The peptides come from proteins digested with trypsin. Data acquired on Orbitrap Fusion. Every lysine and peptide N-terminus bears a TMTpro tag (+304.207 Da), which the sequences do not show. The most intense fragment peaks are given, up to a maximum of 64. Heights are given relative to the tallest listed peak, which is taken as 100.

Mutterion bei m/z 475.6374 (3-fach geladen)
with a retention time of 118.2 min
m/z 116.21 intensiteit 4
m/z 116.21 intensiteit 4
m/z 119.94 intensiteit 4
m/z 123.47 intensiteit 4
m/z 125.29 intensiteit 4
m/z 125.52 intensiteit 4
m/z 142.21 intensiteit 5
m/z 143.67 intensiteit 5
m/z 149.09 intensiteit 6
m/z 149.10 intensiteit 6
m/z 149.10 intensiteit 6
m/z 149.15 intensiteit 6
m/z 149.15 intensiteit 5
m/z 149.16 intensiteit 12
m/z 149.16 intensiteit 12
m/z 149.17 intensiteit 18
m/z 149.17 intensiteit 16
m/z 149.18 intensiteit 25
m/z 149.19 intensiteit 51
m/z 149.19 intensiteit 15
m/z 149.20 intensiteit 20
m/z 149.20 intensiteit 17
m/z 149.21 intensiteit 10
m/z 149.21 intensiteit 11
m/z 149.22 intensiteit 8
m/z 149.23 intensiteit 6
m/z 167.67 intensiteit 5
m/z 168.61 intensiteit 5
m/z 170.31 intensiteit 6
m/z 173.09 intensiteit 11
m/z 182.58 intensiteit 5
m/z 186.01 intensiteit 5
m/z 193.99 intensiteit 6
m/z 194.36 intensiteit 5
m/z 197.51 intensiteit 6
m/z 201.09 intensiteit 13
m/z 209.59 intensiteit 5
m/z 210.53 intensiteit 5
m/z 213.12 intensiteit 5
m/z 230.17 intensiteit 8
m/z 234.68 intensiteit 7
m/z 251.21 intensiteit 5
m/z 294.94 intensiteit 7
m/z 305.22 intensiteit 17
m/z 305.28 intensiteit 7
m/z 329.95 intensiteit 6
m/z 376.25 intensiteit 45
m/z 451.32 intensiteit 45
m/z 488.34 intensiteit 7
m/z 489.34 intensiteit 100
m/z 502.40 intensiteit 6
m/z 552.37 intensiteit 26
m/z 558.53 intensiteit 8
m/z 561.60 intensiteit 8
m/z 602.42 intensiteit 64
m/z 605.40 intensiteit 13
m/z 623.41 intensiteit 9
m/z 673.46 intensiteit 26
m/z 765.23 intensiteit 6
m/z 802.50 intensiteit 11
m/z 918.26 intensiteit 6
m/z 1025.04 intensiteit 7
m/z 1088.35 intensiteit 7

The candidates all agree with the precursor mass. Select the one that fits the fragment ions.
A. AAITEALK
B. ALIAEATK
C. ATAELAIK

Option B.

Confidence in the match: almost certain, 99%
Ions assigned: 173.09 is internal AT, 201.09 is internal AE, 305.22 is tag ion, 376.25 is b_1+, 451.32 is y_1+, 489.34 is b_2+, 552.37 is y_2+, 602.42 is b_3+, 605.40 is y_3-H2O+, 623.41 is y_3+, 673.46 is b_4+, 802.50 is b_5+